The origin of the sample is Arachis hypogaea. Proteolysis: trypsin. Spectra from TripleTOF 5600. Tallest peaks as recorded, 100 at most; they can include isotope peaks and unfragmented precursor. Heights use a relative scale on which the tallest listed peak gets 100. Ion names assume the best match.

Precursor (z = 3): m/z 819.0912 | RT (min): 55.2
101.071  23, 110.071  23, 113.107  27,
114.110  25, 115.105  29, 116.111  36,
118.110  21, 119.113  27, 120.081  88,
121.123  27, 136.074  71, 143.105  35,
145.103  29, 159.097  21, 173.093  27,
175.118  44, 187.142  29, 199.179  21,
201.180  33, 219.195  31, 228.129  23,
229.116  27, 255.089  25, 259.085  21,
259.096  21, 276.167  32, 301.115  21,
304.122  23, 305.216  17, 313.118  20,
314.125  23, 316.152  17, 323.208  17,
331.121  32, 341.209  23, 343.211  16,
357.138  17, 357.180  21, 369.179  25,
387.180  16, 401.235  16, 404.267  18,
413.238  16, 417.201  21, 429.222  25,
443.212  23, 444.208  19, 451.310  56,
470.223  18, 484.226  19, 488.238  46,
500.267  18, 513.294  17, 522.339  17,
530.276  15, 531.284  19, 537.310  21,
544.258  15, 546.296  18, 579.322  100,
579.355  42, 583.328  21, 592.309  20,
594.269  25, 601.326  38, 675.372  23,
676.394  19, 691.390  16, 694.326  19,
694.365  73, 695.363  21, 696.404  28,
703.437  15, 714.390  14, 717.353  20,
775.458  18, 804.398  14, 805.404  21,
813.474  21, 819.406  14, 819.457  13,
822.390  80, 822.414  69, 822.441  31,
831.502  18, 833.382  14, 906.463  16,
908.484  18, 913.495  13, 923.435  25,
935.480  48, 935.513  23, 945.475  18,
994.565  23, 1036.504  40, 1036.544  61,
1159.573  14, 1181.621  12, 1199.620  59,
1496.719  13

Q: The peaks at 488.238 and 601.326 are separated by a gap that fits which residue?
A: They sit 113.088 apart, and that matches leucine or isoleucine (L/I) (residue mass 113.084).

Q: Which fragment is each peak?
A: 175.118 [y1 +R] | 276.167 [y2 +T] | 579.322 [y5 +GFV] | 694.365 [y6 +D] | 822.414 [y7 +Q] | 935.480 [y8 +L] | 1036.544 [y9 +T] | 1199.620 [y10 +Y] | 173.093 [b2 +AT] | 488.238 [b5 +SDL] | 601.326 [b6 +L] | 813.474 [b8 +LV] | 804.398 [y7-H2O] | 1181.621 [y10-H2O] | 1496.719 [y13-H2O] | 357.138 [b4-H2O] | 470.223 [b5-H2O] | 696.404 [b7-H2O] | 301.115 [internal-QDG] | 316.152 [internal-SDL] | 357.180 [internal-LQD] | 417.201 [internal-TSDL] | 444.208 [internal-QSDL] | 101.071 [immonium Q] | 136.074 [immonium Y] | 113.107 [reporter] | 114.110 [reporter] | 115.105 [reporter] | 116.111 [reporter] | 118.110 [reporter] | 119.113 [reporter] | 121.123 [reporter] | 695.363 [y6 M+1]

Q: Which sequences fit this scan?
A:
  ATSDLLLVQSDLYTLQDGFVTR: 99%

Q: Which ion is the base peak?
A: That peak, m/z 579.322, is y5: the last 5 residues (GFVTR), charge 1+.

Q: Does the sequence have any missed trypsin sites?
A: No.

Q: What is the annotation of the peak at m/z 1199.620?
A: m/z 1199.620 represents y10, namely the last 10 residues (YTLQDGFVTR), charge 1+.

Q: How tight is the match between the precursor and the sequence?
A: By calculation the m/z is 819.0953, which means an error of -5.1 ppm.